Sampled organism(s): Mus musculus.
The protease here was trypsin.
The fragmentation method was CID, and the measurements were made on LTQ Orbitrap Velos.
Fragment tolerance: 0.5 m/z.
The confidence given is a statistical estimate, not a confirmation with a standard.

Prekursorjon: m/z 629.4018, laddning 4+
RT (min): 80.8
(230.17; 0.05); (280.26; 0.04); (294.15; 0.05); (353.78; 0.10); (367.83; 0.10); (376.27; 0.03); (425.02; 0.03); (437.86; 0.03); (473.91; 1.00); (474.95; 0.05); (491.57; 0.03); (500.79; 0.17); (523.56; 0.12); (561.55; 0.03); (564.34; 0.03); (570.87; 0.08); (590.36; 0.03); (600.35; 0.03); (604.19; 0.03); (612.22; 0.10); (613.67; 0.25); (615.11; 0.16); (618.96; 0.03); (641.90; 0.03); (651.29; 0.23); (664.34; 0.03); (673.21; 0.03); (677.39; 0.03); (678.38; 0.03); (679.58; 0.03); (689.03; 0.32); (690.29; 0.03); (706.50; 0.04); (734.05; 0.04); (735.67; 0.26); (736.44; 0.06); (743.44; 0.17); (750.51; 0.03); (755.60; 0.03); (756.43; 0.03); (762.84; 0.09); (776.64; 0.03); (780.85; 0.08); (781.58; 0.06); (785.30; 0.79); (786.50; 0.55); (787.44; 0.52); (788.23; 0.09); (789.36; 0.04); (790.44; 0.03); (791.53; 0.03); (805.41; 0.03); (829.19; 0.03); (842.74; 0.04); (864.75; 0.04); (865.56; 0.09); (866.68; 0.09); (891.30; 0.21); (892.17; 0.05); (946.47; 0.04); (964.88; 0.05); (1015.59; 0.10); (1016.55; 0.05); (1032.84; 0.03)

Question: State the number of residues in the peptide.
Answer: Its length is 15 residues.

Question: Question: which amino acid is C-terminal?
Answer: Arginine (R).

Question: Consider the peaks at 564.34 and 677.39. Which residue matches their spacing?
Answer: The gap is 113.05, which matches leucine or isoleucine (L/I), residue mass 113.08.

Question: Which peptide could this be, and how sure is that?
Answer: (tmt)-K(tmt)FPDVPK(tmt)PLQILYIR [99%]

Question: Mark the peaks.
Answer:
564.34,y4
677.39,y5
805.41,y6
1015.59,y8
735.67,y10^2+
785.30,y11^2+
842.74,y12^2+
891.30,y13^2+
367.83,b2^2+
946.47,b4
473.91,b4^2+
523.56,b5^2+
750.51,b7^2+
500.79,b7^3+
570.87,b9^3+
613.67,b10^3+
651.29,b11^3+
1032.84,b12^2+
689.03,b12^3+
743.44,b13^3+
706.50,a2
1016.55,y8 M+1

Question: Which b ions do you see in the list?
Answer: b2, b4, b5, b7, b9, b10, b11, b12 and b13.

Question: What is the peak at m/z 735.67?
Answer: The identity of the m/z 735.67 peak is y10^2+: the last 10 residues (PKPLQILYIR), charge 2+.

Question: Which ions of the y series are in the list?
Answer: y4, y5, y6, y8, y10, y11, y12 and y13.